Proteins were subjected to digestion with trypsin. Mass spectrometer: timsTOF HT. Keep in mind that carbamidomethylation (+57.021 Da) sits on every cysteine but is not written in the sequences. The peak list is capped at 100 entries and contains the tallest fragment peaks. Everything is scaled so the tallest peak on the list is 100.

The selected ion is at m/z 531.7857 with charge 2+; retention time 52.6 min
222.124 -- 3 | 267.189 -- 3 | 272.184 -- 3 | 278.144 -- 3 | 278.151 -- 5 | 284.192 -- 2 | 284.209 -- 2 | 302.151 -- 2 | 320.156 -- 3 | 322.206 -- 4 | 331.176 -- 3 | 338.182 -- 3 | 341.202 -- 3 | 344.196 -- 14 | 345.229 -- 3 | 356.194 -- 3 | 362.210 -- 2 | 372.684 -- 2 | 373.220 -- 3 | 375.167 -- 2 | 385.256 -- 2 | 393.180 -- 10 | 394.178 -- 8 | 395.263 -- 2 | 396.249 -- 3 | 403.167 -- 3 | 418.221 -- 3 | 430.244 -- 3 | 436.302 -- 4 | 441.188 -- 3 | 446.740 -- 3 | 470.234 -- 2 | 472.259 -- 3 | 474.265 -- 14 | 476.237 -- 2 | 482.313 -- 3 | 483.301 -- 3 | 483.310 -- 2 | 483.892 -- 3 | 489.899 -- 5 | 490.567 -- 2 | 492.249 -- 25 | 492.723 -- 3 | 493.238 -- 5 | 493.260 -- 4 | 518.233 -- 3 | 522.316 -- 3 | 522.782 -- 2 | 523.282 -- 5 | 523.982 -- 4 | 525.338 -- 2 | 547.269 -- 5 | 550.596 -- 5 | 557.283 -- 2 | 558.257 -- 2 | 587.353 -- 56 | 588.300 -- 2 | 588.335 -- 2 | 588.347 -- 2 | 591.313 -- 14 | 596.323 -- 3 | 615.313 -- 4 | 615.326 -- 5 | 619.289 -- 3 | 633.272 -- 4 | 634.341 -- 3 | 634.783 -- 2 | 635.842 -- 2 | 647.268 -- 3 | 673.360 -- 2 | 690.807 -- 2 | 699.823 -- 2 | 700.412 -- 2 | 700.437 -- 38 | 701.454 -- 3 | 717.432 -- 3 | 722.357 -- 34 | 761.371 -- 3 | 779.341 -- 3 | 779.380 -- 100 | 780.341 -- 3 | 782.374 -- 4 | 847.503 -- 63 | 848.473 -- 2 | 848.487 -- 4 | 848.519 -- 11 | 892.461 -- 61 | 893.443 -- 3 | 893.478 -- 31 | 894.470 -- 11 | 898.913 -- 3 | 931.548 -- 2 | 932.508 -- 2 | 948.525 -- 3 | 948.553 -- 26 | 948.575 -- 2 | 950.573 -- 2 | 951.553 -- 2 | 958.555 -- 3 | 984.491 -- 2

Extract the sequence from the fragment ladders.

With a charge of 2+, the precursor at m/z 531.7857 amounts to 1061.557 Da as a neutral molecule.

Start at 19.018 (water plus a proton) and follow the y series from the C-terminus:
y2 278.151: +259.133 = maybe K + M; order not shown
y3 393.180: +115.029 = D
y4 492.249: +99.069 = V
y5 591.313: +99.064 = V
y6 722.357: +131.044 = M
y7 779.380: +57.023 = G
y8 892.461: +113.081 = L/I
Step from the last y ion to MH+: 170.10 = maybe A + V, or G + L/I; order not shown

b series read N-terminus first; origin at a proton (1.007):
b 284.192: +283.185 = unidentified residues
b 472.259: +188.067 = maybe G + M, or S + T; order not shown

These singly charged ions give only part of the sequence: {170.10}LGMVVD{259.133}. L = Leu or Ile.

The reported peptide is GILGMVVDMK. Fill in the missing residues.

- GI: calculated 170.106, observed 170.10
- MK: calculated 259.135, observed 259.133
The whole peptide comes to 1061.561 Da, against 1061.557 measured.

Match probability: 99%
Ion assignments: 278.151: y2; 393.180: y3; 492.249: y4; 591.313: y5; 722.357: y6; 779.380: y7; 892.461: y8; 446.740: y8(2+); 284.192: b3; 472.259: b5; 375.167: y3-H2O; 761.371: y7-H2O; 522.782: precursor-H2O(2+); 523.282: precursor-NH3(2+); 302.151: LGM internal